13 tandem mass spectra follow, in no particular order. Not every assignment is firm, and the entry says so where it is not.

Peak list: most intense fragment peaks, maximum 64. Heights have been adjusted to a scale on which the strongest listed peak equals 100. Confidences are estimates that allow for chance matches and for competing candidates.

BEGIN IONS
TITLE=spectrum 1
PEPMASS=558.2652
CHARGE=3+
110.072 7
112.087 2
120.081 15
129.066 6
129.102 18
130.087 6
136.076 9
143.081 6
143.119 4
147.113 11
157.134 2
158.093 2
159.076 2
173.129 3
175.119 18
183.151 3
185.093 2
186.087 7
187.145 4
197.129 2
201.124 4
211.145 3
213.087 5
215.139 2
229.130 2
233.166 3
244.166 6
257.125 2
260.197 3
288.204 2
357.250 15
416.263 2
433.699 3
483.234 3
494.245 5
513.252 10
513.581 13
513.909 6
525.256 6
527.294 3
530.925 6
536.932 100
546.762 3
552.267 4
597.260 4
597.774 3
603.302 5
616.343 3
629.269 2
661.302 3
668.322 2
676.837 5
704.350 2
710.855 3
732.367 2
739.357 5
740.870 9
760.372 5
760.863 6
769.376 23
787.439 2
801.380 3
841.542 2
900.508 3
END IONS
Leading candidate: AGGAFLM[Oxidation]AGQVAEQLR and a calcium ion in place of two protons (+37.947 Da), position not fixed by the fragments, probability 40%
Peak identities:
mz,ion
536.93,parent-CH4SO+++
769.38,y15-CH4SO++
175.12,y1
120.08,imm F
186.09,b3
129.07,b2
552.27,parent-H2O+++
801.38,y15++
288.20,y2
158.09,a3
112.09,imm R-NH3
257.13,b4
229.13,a4
416.26,y3

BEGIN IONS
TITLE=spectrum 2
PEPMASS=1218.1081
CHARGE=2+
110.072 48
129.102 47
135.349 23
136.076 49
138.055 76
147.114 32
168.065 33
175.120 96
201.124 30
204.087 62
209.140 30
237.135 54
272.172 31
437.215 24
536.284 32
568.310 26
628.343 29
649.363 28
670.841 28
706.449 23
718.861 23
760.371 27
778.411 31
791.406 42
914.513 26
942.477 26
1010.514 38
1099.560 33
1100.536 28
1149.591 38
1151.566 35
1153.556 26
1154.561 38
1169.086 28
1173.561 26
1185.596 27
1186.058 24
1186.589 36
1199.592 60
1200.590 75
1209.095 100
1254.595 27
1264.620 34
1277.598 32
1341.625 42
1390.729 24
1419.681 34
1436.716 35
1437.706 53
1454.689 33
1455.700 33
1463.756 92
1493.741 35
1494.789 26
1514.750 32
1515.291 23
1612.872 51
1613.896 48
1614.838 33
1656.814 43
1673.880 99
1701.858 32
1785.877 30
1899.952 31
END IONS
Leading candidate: HVAEVLEYTKDEQLESLFQR with an M+1 precursor, probability 85%
Protein's organism: Homo sapiens
Peak identities:
mz,ion
1209.10,parent-NH3++
175.12,y1
237.14,b2
136.08,imm Y
110.07,imm H
1656.81,y13
1149.59,y9
1264.62,y10
1099.56,y18++
536.28,b5
778.41,b7
209.14,a2
1785.88,y14
649.36,b6
437.22,b4

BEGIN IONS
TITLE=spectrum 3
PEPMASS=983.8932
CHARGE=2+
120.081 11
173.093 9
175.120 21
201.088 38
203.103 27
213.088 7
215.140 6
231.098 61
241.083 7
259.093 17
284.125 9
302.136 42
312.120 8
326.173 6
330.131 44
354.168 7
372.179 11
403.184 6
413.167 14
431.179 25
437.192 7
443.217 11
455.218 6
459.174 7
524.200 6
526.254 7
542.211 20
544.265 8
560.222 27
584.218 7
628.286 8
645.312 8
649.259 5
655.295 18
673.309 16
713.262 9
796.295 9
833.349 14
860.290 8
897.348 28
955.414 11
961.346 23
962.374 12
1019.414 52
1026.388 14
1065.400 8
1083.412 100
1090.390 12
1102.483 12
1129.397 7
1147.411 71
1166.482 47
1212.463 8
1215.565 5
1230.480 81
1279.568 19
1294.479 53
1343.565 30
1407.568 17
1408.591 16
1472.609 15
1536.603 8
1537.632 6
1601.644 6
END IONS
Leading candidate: TEAEELFGETM[Oxidation]EMM[Dioxidation]DR, probability 50%; TEAEELFGETM[Oxidation]EM[Dioxidation]MDR, probability 40%
The doubt is over which residue is modified.
Protein's organism: Homo sapiens
Peak identities for the first candidate:
mz,ion
1083.41,y9-CH4SO
1230.48,y10-CH4SO
1147.41,y9
231.10,b2
1294.48,y10
330.13,int. EAE
302.14,b3
201.09,int. EA
1343.57,y11-CH4SO
897.35,y7-CH4SO
560.22,b5
203.10,a2
431.18,b4
961.35,y7
175.12,y1
542.21,b5-H2O
655.30,b6-H2O
1407.57,y11
259.09,int. EE
673.31,b6
1472.61,y12-CH4SO
413.17,b4-H2O
1026.39,y8-CH4SO
1090.39,y8
443.22,int. AEEL
120.08,imm F
372.18,int. EEL
796.30,y6-CH4SO
713.26,y5
173.09,int. EA-CO
284.13,b3-H2O
860.29,y6
312.12,int. EAE-H2O
645.31,a6
1536.60,y12
459.17,int. EAEE
584.22,y4
1129.40,y9-H2O
213.09,b2-H2O
241.08,int. EE-H2O
354.17,int. EEL-H2O
403.18,a4
1601.64,y13-CH4SO

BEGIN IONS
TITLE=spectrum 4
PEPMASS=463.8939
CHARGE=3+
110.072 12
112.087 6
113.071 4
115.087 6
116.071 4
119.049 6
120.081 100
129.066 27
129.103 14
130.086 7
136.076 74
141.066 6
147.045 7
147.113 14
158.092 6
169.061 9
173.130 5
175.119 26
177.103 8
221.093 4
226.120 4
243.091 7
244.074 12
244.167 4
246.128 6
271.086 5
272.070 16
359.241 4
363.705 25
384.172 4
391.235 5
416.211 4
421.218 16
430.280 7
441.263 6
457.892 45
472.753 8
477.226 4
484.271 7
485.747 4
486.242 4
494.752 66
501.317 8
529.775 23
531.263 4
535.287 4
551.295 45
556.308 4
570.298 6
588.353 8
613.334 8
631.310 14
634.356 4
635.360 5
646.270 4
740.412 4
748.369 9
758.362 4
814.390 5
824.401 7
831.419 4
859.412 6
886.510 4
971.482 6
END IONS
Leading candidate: QC[Carbamidomethyl]IFDRELH[Oxidation]R, probability 70%
Peak identities:
mz,ion
120.08,imm F
494.75,y7++
457.89,parent-H2O+++
551.30,y8++
175.12,y1
363.71,y5++
272.07,b2-NH3
421.22,y6++
631.31,y9++
110.07,imm H
824.40,y6-NH3
158.09,y1-NH3
112.09,imm R-NH3
570.30,y4
271.09,b2-H2O
384.17,b3-H2O
486.24,y7-NH3++
646.27,b5-H2O
485.75,y7-H2O++

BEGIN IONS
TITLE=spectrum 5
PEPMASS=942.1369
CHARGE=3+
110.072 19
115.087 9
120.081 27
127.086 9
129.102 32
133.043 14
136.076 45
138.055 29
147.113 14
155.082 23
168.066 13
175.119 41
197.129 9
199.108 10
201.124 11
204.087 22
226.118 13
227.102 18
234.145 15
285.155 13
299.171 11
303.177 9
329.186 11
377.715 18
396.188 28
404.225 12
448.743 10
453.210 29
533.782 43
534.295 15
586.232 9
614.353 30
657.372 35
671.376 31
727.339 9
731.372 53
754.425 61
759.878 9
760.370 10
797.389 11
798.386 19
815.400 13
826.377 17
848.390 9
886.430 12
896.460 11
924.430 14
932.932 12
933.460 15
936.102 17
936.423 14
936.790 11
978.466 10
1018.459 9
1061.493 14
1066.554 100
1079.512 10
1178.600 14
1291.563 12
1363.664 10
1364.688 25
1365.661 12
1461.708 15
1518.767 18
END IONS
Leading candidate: QGLLQGM[Oxidation]AYTVQGPP[Oxidation]GQP[Oxidation]GPQGPP[Oxidation]GISK, probability 70%
Peak identities:
mz,ion
1066.55,y11
731.37,y15++
136.08,imm Y
533.78,y11++
129.10,y1-H2O
671.38,y7
614.35,y6
453.21,int. P[Oxidation]GPQG
396.19,int. QGPP[Oxidation]
1364.69,y14
155.08,int. GP
798.39,b8-NH3
1518.77,y16
234.15,y2
1461.71,y15
147.11,y1
1178.60,b11
1061.49,b10-H2O
285.16,int. VQG
226.12,int. PQ
815.40,b8
201.12,int. TV
797.39,b8-H2O
299.17,b3
1363.66,b13
978.47,b9
1079.51,b10
448.74,y9++
127.09,int. GP-CO
727.34,b7-NH3
759.88,y16++

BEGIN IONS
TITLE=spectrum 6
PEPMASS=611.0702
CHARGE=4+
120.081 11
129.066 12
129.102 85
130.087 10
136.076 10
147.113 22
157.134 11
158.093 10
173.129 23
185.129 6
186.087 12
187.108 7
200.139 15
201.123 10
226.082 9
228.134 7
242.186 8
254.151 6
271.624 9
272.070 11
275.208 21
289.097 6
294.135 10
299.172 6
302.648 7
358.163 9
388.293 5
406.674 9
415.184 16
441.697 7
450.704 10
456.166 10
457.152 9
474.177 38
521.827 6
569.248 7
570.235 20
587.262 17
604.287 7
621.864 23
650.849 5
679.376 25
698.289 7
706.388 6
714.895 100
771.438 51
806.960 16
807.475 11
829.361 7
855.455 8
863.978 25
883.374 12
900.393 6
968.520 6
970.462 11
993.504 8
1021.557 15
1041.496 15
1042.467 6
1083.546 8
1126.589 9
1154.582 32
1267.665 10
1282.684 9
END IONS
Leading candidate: MVDYYEVLDVPRQASSEAIKK, probability 80%; EINTNQEALKRNFLELTELK with a potassium ion in place of a proton (+37.956 Da); the site is not settled, probability 10%
Another sequence also explains some of the peaks.
Peak identities for the first candidate:
mz,ion
714.90,y13++
129.10,y1-H2O
771.44,y14++
147.11,y1
275.21,y2
136.08,imm Y
130.09,y1-NH3
706.39,y13-NH3++
388.29,y3

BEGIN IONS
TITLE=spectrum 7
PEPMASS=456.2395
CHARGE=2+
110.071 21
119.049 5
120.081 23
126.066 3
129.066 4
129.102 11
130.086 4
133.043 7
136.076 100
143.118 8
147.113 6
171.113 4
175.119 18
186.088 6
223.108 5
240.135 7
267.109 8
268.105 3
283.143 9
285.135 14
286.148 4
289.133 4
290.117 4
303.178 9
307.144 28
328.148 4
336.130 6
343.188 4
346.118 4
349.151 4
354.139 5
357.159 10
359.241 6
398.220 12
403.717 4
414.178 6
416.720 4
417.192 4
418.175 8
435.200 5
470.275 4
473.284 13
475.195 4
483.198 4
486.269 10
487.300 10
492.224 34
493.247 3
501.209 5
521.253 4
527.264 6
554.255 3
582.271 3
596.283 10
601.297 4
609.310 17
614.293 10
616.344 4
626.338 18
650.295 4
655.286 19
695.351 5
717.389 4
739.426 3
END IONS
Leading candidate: DGLH[Oxidation]GIQR, probability 75%
Peak identities:
mz,ion
110.07,imm H
626.34,y5
175.12,y1
473.28,y4
303.18,y2
286.15,y2-NH3
739.43,y6

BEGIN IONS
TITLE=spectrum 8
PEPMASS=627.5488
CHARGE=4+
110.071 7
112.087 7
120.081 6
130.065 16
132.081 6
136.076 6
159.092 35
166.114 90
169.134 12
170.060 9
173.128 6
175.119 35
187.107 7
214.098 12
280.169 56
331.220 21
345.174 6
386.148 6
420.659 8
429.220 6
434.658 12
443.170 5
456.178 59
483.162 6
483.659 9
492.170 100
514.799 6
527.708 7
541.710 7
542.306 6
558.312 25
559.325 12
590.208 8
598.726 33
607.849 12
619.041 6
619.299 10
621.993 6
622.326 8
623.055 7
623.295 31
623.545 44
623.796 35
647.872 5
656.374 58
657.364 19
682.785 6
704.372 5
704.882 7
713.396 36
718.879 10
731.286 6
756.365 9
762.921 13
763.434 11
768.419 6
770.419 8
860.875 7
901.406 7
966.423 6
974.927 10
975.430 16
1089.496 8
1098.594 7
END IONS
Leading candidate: WWQSQNDVNPVSLQLDLDRR with a potassium ion in place of a proton (+37.956 Da); the site is not settled, probability 40%
Peak identities:
mz,ion
166.11,y2++
656.37,y11++
280.17,y4++
623.55,parent-NH3++++ M+1
713.40,y12++
175.12,y1
623.80,parent-NH3++++ M+2
159.09,imm W
623.30,parent-NH3++++
558.31,y9++
331.22,y2
607.85,y10++
770.42,y6-NH3
112.09,imm R-NH3
623.06,parent-H2O++++
1098.59,y9-NH3
187.11,int. VS
704.88,y12-NH3++
429.22,y3-NH3
542.31,y4-NH3
345.17,a2
514.80,y8++

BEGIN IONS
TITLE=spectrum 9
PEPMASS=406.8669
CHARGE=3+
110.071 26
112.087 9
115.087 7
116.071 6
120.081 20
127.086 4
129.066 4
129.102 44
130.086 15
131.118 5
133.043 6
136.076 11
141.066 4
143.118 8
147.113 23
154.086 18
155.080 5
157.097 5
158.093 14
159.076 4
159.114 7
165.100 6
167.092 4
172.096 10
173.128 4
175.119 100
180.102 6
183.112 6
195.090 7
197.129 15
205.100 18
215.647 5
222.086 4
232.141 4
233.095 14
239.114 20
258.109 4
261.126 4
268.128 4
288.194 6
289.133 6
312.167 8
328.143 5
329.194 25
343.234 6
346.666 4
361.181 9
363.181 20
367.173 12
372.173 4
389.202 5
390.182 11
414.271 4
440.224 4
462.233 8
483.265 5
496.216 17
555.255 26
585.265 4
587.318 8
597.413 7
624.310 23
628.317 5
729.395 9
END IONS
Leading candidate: THQEVPSE[Dehydrated]PGR, probability 50%; THQEVPS[Dehydrated]EPGR, probability 40%
The doubt is over which residue is modified.
Protein's organism: Homo sapiens
Peak identities for the first candidate:
mz,ion
175.12,y1
110.07,imm H
329.19,y3
624.31,y6
239.11,b2
496.22,b4
158.09,y1-NH3
367.17,b3
112.09,imm R-NH3
312.17,y3-NH3
165.10,y3++
232.14,y2
440.22,y4

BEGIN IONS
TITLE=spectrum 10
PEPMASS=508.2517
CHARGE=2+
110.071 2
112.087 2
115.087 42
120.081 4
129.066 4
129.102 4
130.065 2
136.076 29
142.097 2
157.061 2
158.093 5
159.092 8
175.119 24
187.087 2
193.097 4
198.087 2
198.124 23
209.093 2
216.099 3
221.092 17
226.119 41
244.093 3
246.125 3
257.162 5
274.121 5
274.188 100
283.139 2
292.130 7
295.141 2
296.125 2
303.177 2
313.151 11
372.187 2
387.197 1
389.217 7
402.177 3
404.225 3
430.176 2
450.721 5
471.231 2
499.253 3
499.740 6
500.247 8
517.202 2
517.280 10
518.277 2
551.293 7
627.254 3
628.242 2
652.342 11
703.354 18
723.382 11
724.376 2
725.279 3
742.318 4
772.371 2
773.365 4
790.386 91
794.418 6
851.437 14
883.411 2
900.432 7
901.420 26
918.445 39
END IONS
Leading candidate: PQSWQDVR, probability 99%
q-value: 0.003
Protein's organism: Homo sapiens
Peak identities:
mz,ion
274.19,y2
790.39,y6
226.12,b2
918.45,y7
901.42,y7-NH3
175.12,y1
198.12,a2
703.35,y5
313.15,b3
159.09,imm W
500.25,y4-NH3
389.22,y3
900.43,y7-H2O
499.74,parent-NH3++
158.09,y1-NH3
257.16,y2-NH3
274.12,int. SW
450.72,y7-H2O++
742.32,b6
773.37,y6-NH3
244.09,int. QD
246.13,int. SW-CO
216.10,int. QS
402.18,int. QSW
112.09,imm R-NH3
209.09,b2-NH3
772.37,y6-H2O
198.09,int. QS-H2O
295.14,b3-H2O
517.20,int. SWQD
372.19,y3-NH3
430.18,int. WQD
296.13,b3-NH3

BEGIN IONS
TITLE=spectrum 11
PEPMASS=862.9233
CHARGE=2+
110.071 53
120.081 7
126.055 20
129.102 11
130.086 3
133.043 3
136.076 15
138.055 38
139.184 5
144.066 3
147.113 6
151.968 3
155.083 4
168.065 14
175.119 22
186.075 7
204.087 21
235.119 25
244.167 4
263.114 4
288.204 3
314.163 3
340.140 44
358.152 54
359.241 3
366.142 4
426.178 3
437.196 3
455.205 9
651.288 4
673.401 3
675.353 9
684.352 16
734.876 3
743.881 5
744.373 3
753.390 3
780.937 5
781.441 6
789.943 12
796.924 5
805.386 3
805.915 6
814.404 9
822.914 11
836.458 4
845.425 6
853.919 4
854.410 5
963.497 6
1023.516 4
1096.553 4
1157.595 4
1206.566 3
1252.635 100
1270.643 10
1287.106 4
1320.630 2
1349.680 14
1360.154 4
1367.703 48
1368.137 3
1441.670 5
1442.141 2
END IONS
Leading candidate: GYHPP[Oxidation]SAYYAVSQLR, probability 90%
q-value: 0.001
Protein's organism: Homo sapiens
Peak identities:
mz,ion
1252.64,y11-H2O
358.15,b3
110.07,imm H
1367.70,y12
340.14,b3-H2O
235.12,int. HP
175.12,y1
684.35,y12++
136.08,imm Y
1349.68,y12-H2O
1270.64,y11
675.35,y12-H2O++
455.21,b4
743.88,y13-H2O++
854.41,parent-NH3++
1157.60,y10
853.92,parent-H2O++
836.46,y7
744.37,y13-NH3++
437.20,b4-H2O
288.20,y2
673.40,y6

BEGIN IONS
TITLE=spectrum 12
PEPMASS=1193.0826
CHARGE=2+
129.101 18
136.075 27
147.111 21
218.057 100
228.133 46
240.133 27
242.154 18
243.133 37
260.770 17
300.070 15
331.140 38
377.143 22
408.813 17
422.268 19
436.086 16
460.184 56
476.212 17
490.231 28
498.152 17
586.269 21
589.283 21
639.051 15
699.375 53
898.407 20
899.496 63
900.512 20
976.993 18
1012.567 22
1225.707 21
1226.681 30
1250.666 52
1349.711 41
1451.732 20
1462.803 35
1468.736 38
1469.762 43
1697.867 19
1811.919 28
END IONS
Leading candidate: GC[Carbamidomethyl]IELDDLNEN[Deamidated]VLSLYNFKK, probability 85%; GC[Carbamidomethyl]IELDDLN[Deamidated]ENVLSLYNFKK, probability 10%
The doubt is over which residue is modified.
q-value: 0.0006
Protein's organism: Homo sapiens
Peak identities for the first candidate:
mz,ion
218.06,b2
899.50,y7
460.18,b4
699.38,y5
228.13,int. LN
1469.76,y12
331.14,b3
243.13,int. IE
1226.68,y10
136.08,imm Y
1012.57,y8
147.11,y1
1451.73,y12-H2O
898.41,b8-H2O
422.27,y3
1697.87,y14
129.10,y1-H2O

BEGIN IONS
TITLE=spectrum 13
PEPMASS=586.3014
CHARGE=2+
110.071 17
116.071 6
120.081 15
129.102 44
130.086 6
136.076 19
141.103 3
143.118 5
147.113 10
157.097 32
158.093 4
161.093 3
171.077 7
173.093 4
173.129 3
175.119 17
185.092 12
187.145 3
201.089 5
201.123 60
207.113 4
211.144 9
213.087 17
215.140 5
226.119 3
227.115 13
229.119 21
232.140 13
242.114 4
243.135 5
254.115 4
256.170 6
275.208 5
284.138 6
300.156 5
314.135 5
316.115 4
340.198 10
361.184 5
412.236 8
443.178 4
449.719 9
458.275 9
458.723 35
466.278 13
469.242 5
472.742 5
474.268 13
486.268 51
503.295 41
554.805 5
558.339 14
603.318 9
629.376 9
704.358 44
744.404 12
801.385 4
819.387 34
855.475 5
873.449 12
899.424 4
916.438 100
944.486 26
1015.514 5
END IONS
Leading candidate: GVVPDTELEGR, probability 99%
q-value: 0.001
Protein's organism: Homo sapiens
Peak identities:
mz,ion
916.44,y8
129.10,a2
704.36,y6
458.72,y8++
819.39,y7
157.10,b2
175.12,y1
213.09,int. PD
232.14,y2
474.27,y4
185.09,int. PD-CO
449.72,y8-H2O++
300.16,int. LEG
361.18,y3
314.14,int. PDT
215.14,int. EL-CO
243.14,int. EL
1015.51,y9
158.09,y1-NH3
443.18,int. PDTE

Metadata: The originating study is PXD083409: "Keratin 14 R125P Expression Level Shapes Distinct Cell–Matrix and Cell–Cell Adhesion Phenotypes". Species sampled: Homo sapiens. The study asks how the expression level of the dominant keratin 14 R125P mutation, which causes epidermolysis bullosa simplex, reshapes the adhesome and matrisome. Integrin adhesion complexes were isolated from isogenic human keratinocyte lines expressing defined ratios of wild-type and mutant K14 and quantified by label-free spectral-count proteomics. The proteins had been digested by trypsin. The data come from Q Exactive HF.